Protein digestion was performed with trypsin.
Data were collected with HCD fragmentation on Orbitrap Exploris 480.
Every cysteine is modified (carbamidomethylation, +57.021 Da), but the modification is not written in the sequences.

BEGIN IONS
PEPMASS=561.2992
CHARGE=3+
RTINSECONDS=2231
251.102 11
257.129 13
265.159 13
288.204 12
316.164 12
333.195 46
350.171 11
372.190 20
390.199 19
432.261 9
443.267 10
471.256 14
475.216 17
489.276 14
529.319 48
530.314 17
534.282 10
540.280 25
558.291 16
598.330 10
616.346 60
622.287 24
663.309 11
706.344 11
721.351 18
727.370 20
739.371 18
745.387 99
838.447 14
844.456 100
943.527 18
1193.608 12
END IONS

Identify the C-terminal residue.
K (lysine).

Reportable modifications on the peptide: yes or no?
No, none to report.

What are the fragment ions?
[(333.20, "y2 +WK"), (432.26, "y3 +V"), (529.32, "y4 +P"), (265.16, "y4(2+)"), (616.35, "y5 +S"), (745.39, "y6 +E"), (844.46, "y7 +V"), (943.53, "y8 +V"), (1193.61, "y10 +SY"), (390.20, "b3 +ELF"), (489.28, "b4 +V"), (739.37, "b6 +SY"), (838.45, "b7 +V"), (316.16, "y2-NH3"), (598.33, "y5-H2O"), (727.37, "y6-H2O"), (372.19, "b3-H2O"), (471.26, "b4-H2O"), (558.29, "b5-H2O"), (721.35, "b6-H2O"), (251.10, "internal SY"), (350.17, "internal VSY")]

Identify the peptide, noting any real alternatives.
ELFVSYVVESPVWK
Reliability: 0.99

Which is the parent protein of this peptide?
DUF4139 domain-containing protein (MXAN_0657, Q1DEJ8), residues 203 to 216.

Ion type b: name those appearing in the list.
b3, b4, b6 and b7.

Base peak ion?
m/z 844.456 is due to y7, that is, the last 7 residues (VESPVWK), charge 1+.